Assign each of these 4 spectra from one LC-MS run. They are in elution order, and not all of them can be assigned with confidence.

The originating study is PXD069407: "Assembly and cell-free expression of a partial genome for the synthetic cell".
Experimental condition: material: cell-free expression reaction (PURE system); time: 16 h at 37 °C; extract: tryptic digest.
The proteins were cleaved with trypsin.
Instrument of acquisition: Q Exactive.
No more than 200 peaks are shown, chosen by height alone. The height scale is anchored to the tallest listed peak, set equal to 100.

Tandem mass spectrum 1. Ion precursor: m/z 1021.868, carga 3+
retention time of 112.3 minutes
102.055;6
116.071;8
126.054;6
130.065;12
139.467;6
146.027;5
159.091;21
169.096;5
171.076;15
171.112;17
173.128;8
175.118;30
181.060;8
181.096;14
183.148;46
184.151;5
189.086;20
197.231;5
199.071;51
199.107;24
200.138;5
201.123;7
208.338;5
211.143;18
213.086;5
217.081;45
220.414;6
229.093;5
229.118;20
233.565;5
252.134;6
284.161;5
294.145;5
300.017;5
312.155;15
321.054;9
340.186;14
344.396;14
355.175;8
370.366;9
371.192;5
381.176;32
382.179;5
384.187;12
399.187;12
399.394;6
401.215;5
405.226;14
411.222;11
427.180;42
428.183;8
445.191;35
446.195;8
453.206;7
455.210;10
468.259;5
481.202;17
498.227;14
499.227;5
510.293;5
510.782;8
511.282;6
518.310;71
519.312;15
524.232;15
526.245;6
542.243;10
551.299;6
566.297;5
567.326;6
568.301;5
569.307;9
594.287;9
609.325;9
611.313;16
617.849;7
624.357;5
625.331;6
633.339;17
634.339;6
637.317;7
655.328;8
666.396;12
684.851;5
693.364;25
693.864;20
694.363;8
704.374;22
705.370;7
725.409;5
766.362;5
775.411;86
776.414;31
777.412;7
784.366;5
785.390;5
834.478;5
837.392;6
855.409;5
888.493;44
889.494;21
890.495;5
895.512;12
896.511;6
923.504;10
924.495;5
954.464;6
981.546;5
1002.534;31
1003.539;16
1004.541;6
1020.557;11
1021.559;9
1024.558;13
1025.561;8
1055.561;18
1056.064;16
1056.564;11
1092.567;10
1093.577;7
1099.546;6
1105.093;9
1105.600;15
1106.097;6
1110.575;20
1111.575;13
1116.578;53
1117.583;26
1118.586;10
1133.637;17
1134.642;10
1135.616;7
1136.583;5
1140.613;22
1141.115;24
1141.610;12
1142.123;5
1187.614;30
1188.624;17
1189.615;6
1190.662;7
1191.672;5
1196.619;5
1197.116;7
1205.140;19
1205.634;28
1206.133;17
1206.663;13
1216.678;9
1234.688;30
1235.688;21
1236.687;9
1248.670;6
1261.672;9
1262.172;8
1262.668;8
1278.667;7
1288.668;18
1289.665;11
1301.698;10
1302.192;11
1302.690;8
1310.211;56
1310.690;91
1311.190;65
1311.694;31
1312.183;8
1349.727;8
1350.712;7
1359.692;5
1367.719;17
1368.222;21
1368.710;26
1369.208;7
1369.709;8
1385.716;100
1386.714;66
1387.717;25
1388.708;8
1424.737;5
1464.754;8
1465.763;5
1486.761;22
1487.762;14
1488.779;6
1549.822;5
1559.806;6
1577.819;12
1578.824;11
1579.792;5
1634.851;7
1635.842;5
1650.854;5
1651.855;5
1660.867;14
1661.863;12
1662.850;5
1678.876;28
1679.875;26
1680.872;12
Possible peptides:
1. ESIDPIEAVRPAWLTPTANNIAADLMVR | likely, 75%
Measured neutral mass: 3062.582 Da
Peak identities:
a1: 102.055
imm W: 159.091
int. PA: 169.096
int. AV: 171.112
int. SI-CO: 173.128
y1: 175.118
int. TP-H2O: 181.096
int. PI-CO: 183.148
int. PI-CO 13C: 184.151
a2: 189.086
b2-H2O: 199.071
int. TP: 199.107
int. SI: 201.123
int. PI: 211.143
int. DP: 213.086
b2: 217.081
int. NN: 229.093
int. ID: 229.118
b3-H2O: 312.155
int. PIE: 340.186
int. PAW: 355.175
int. TPTA: 371.192
int. PTAN: 384.187
int. WLT: 401.215
y3: 405.226
int. PIEA: 411.222
b4-H2O: 427.180
b4-H2O 13C: 428.183
b4: 445.191
b4 13C: 446.195
int. DPIE: 455.210
int. PAWL: 468.259
int. PTANN: 498.227
int. PTANN 13C: 499.227
int. PIEAV: 510.293
y4: 518.310
y4 13C: 519.312
b5-H2O: 524.232
b5: 542.243
int. PAWLT: 569.307
int. PTANNI: 611.313
y5: 633.339
y5 13C: 634.339
b6-H2O: 637.317
b6: 655.328
y13-NH3++: 684.851
y13++: 693.364
y13++ 13C: 693.864
y13++ 13C2: 694.363
y6: 704.374
b7-H2O: 766.362
y7: 775.411
y7 13C: 776.414
y7 13C2: 777.412
b7: 784.366
b8-H2O: 837.392
b8: 855.409
y8: 888.493
y8 13C: 889.494
y8 13C2: 890.495
y9: 1002.534
y9 13C: 1003.539
y9 13C2: 1004.541
y19++: 1055.561
y19++ 13C: 1056.064
y19++ 13C2: 1056.564
b10-H2O: 1092.567
b10-H2O 13C: 1093.577
y10-NH3: 1099.546
y20++: 1105.093
y20++ 13C: 1105.600
y20++ 13C2: 1106.097
b10: 1110.575
b10 13C: 1111.575
y10: 1116.578
y10 13C: 1117.583
y10 13C2: 1118.586
b21-NH3++: 1136.583
y21++: 1140.613
y21++ 13C: 1141.115
y21++ 13C2: 1141.610
y11: 1187.614
y11 13C: 1188.624
y22-NH3++: 1196.619
y22-NH3++ 13C: 1197.116
y22++: 1205.140
y22++ 13C: 1205.634
y22++ 13C2: 1206.133
y23++: 1261.672
y23++ 13C: 1262.172
y23++ 13C2: 1262.668
b12: 1278.667
y12: 1288.668
y12 13C: 1289.665
y24-NH3++: 1301.698
y24-NH3++ 13C: 1302.192
y24-NH3++ 13C2: 1302.690
y24++: 1310.211
y25++: 1367.719
y25++ 13C: 1368.222
y13: 1385.716
y13 13C: 1386.714
y13 13C2: 1387.717
b13: 1464.754
b13 13C: 1465.763
y14: 1486.761
y14 13C: 1487.762
a14: 1549.822
b14-H2O: 1559.806
b14: 1577.819
b14 13C: 1578.824
b15-H2O: 1660.867
b15-H2O 13C: 1661.863
b15: 1678.876
b15 13C: 1679.875
b15 13C2: 1680.872

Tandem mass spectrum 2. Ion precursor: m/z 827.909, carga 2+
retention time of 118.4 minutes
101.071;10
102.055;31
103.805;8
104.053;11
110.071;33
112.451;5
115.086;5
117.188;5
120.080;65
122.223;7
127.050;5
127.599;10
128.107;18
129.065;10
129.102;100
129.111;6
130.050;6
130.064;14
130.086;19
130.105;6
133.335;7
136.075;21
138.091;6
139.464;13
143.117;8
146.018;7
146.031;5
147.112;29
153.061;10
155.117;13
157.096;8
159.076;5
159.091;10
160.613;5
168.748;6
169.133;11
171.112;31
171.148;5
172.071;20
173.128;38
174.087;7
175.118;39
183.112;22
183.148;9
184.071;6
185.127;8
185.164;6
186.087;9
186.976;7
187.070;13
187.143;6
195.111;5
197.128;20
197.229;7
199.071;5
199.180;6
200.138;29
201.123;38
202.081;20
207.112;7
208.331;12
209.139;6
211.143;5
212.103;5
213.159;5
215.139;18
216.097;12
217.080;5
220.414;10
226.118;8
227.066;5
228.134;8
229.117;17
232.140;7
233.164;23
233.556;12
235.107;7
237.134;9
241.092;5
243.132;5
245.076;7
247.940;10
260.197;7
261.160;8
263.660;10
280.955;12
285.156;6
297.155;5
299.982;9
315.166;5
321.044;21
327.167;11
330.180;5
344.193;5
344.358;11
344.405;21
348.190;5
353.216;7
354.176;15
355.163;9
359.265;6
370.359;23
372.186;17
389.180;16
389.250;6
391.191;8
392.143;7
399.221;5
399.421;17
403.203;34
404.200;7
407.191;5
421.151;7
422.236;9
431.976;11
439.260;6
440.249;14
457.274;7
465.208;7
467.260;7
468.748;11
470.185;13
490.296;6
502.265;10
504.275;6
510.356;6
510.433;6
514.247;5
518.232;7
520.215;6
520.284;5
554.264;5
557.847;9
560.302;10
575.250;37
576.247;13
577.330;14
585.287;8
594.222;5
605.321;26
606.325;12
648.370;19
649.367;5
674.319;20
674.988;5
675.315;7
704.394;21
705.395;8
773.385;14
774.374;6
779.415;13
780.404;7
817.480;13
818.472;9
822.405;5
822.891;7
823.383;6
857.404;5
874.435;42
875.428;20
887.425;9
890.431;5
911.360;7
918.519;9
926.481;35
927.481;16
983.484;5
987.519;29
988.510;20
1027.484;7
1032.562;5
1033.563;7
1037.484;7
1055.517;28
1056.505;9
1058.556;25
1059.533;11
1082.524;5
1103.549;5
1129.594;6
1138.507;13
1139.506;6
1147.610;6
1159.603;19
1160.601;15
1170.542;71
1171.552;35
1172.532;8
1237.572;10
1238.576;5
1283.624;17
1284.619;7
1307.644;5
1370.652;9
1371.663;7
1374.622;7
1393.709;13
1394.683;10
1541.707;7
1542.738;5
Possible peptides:
1. IGNSLDEFMAW(+31.99)VLK | very likely, 85%
Mods: dioxidation on W11; Measured neutral mass: 1653.803 Da
Peak identities:
imm E: 102.055
imm M: 104.053
imm F: 120.080
y1-H2O: 129.102
y1-NH3: 130.086
a2: 143.117
y1: 147.112
imm W: 159.091
b2: 171.112
y2: 260.197
b3: 285.156
int. NSL-H2O: 297.155
int. NSL: 315.166
a4: 344.193
b4-H2O: 354.176
b4-NH3: 355.163
y3: 359.265
b4: 372.186
int. AW(+31.99)V: 389.180
int. DEF: 392.143
int. MAW(+31.99): 421.151
b5-H2O: 467.260
int. AW(+31.99)VL: 502.265
y4-NH3: 560.302
y4: 577.330
y5: 648.370
y6: 779.415
y7: 926.481
y7 13C: 927.481
y8: 1055.517
y9: 1170.542
y9 13C: 1171.552
y10: 1283.624
y10 13C: 1284.619
y11: 1370.652
y11 13C: 1371.663
y13: 1541.707

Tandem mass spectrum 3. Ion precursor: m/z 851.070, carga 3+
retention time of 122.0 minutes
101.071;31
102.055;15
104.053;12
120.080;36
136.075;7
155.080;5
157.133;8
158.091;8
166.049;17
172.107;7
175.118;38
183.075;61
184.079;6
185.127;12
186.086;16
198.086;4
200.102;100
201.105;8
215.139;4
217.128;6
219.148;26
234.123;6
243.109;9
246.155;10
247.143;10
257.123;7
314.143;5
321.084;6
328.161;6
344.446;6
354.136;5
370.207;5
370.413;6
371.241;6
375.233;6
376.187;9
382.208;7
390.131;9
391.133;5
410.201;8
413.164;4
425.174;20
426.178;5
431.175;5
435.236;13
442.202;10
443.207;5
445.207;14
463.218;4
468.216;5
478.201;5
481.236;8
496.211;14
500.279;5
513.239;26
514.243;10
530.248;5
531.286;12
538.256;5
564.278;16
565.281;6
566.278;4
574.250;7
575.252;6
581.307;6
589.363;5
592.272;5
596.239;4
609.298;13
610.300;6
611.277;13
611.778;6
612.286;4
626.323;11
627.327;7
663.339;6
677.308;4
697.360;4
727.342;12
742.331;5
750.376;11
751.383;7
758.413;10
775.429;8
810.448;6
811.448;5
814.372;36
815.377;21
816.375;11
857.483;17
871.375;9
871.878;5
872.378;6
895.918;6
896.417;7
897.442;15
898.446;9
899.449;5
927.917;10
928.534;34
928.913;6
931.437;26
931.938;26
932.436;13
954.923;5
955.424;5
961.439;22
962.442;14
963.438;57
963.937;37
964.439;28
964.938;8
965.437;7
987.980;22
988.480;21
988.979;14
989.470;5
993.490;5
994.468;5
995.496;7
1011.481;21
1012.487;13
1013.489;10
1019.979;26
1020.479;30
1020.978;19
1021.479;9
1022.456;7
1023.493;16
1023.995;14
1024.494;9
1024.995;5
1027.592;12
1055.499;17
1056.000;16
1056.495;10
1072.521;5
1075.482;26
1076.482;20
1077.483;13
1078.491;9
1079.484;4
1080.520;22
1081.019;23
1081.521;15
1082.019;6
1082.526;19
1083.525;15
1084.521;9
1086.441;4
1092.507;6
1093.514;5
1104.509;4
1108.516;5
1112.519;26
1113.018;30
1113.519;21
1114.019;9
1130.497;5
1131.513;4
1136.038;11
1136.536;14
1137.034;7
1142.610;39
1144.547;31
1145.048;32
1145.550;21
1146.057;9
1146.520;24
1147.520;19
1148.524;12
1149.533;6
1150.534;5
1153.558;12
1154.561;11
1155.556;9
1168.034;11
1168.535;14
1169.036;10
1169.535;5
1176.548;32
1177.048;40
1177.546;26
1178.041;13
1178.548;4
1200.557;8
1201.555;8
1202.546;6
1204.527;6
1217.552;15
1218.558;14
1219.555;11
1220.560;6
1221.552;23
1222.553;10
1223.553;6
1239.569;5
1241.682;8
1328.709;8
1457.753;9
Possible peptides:
1. AQQNAIALMEEIAANFSYEM(+15.99)IR plus a sodium ion in place of a proton (+21.982 Da), site not determined | very likely, 90%
Measured neutral mass: 2550.188 Da
Peak identities:
imm Q: 101.071
imm E: 102.055
imm M: 104.053
imm F: 120.080
imm Y: 136.075
int. AI-CO: 157.133
y1-NH3: 158.091
a2: 172.107
y1: 175.118
b2-NH3: 183.075
b2-NH3 13C: 184.079
int. AI: 185.127
int. NA: 186.086
b2: 200.102
b2 13C: 201.105
int. QN: 243.109
int. QQ: 257.123
int. QNA: 314.143
b3: 328.161
int. NAIA: 370.207
y3-CH4SO: 371.241
b4-NH3: 425.174
b4-NH3 13C: 426.178
y3: 435.236
b4: 442.202
b4 13C: 443.207
b5-NH3: 496.211
y4-CH4SO: 500.279
b5: 513.239
b5 13C: 514.243
y4: 564.278
y4 13C: 565.281
b6-NH3: 609.298
b6-NH3 13C: 610.300
b6: 626.323
b6 13C: 627.327
y5-CH4SO: 663.339
b7: 697.360
y5: 727.342
y6-CH4SO: 750.376
y6-CH4SO 13C: 751.383
b8: 810.448
b8 13C: 811.448
y6: 814.372
y6 13C: 815.377
y6 13C2: 816.375
y14++: 871.375
y14++ 13C: 871.878
y14++ 13C2: 872.378
y15-CH4SO++: 895.918
y15-CH4SO++ 13C: 896.417
y7-CH4SO: 897.442
y7-CH4SO 13C: 898.446
y7-CH4SO 13C2: 899.449
y15++: 927.917
y16-CH4SO++: 931.437
y16-CH4SO++ 13C: 931.938
y16-CH4SO++ 13C2: 932.436
y16-NH3++: 954.923
y16-NH3++ 13C: 955.424
y7: 961.439
y7 13C: 962.442
y16++: 963.438
y16++ 13C: 963.937
y16++ 13C2: 964.439
y16++ 13C3: 964.938
y17-CH4SO++: 987.980
y17-CH4SO++ 13C: 988.480
y17-CH4SO++ 13C2: 988.979
y8-CH4SO: 1011.481
y8-CH4SO 13C: 1012.487
y8-CH4SO 13C2: 1013.489
y17++: 1019.979
y17++ 13C: 1020.479
y17++ 13C2: 1020.978
y17++ 13C3: 1021.479
y18-CH4SO++: 1023.493
y18-CH4SO++ 13C: 1023.995
y18-CH4SO++ 13C2: 1024.494
y18-CH4SO++ 13C3: 1024.995
y18++: 1055.499
y18++ 13C: 1056.000
y18++ 13C2: 1056.495
y8: 1075.482
y8 13C: 1076.482
y8 13C2: 1077.483
y8 13C3: 1078.491
y19-CH4SO++: 1080.520
y19-CH4SO++ 13C: 1081.019
y19-CH4SO++ 13C2: 1081.521
y19-CH4SO++ 13C3: 1082.019
y9-CH4SO: 1082.526
y9-CH4SO 13C: 1083.525
y9-CH4SO 13C2: 1084.521
b10: 1092.507
b10 13C: 1093.514
y19++: 1112.519
y19++ 13C: 1113.018
y19++ 13C2: 1113.519
y19++ 13C3: 1114.019
y20-CH4SO++: 1144.547
y20-CH4SO++ 13C: 1145.048
y20-CH4SO++ 13C2: 1145.550
y20-CH4SO++ 13C3: 1146.057
y9: 1146.520
y9 13C: 1147.520
y9 13C2: 1148.524
y9 13C3: 1149.533
y10-CH4SO: 1153.558
y10-CH4SO 13C: 1154.561
y10-CH4SO 13C2: 1155.556
y20-NH3++: 1168.034
y20-NH3++ 13C: 1168.535
y20-NH3++ 13C2: 1169.036
y20-NH3++ 13C3: 1169.535
y20++: 1176.548
y20++ 13C: 1177.048
y20++ 13C2: 1177.546
y20++ 13C3: 1178.041
b11-NH3: 1204.527
y10: 1217.552
y10 13C: 1218.558
y10 13C2: 1219.555
y10 13C3: 1220.560
b11: 1221.552
b11 13C: 1222.553
b11 13C2: 1223.553

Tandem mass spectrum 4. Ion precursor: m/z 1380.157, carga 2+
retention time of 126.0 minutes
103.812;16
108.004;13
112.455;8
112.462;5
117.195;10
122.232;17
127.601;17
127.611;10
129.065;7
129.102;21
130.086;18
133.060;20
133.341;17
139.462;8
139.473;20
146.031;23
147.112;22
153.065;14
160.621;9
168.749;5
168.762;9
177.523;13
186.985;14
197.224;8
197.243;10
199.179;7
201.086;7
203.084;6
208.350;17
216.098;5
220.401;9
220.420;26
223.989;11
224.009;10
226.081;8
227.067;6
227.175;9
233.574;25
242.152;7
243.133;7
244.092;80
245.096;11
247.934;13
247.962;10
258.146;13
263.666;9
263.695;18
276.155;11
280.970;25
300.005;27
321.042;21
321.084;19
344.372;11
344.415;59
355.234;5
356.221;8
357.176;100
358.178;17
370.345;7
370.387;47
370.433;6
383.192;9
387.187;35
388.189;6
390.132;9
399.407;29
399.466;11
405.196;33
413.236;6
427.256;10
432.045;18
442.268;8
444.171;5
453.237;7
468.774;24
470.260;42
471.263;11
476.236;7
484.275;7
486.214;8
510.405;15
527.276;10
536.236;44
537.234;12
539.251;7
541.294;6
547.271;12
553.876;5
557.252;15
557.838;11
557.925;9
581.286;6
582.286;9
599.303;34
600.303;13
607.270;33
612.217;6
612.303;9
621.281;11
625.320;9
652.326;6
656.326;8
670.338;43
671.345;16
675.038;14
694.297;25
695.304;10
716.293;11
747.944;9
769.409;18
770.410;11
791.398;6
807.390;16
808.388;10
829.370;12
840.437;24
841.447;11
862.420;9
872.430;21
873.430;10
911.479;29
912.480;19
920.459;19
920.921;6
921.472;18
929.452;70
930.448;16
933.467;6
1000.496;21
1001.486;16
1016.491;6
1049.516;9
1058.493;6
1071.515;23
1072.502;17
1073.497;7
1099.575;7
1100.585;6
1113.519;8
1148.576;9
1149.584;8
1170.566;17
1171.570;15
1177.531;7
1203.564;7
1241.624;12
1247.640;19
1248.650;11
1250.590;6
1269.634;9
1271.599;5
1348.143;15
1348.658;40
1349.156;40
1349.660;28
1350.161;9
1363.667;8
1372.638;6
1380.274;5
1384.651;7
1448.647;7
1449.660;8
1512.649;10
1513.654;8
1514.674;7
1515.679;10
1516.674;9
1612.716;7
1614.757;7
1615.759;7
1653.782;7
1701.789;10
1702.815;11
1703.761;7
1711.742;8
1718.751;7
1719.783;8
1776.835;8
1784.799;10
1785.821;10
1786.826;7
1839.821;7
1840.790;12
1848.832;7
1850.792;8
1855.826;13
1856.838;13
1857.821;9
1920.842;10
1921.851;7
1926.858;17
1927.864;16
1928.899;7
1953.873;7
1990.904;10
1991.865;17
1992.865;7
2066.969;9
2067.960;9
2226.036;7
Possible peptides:
1. DQIIEAVAAM(+15.99)SVMDVVELISAMEEK, carrying a sodium ion in place of a proton (+21.982 Da) at an undetermined site | very likely, 90%
Measured neutral mass: 2758.299 Da
Peak identities:
y1-H2O: 129.102
y1-NH3: 130.086
y1: 147.112
a2: 216.098
b2-H2O: 226.081
b2-NH3: 227.067
b2: 244.092
b2 13C: 245.096
y2-H2O: 258.146
y2: 276.155
int. QII: 355.234
b3: 357.176
b3 13C: 358.178
y3-H2O: 387.187
y3-H2O 13C: 388.189
int. MEE: 390.132
y3: 405.196
int. IEAV: 413.236
int. IIEA: 427.256
b4-NH3: 453.237
b4: 470.260
b4 13C: 471.263
int. QIIE: 484.275
y4: 536.236
b5-H2O: 581.286
b5-NH3: 582.286
b5: 599.303
b5 13C: 600.303
y5: 607.270
b6-H2O: 652.326
b6: 670.338
b6 13C: 671.345
y6: 694.297
y6 13C: 695.304
b7: 769.409
b7 13C: 770.410
y7: 807.390
y7 13C: 808.388
b8: 840.437
b8 13C: 841.447
b9: 911.479
b9 13C: 912.480
y8: 920.459
y9: 1049.516
b10: 1058.493
y20-NH3++: 1072.502
y10: 1148.576
y10 13C: 1149.584
y11: 1247.640
y11 13C: 1248.650
y12: 1384.651
b14: 1512.649
b14 13C: 1513.654
y13: 1515.679
y13 13C: 1516.674
y14: 1614.757
y14 13C: 1615.759
y15: 1701.789
b17: 1839.821
y16: 1848.832
y18: 1990.904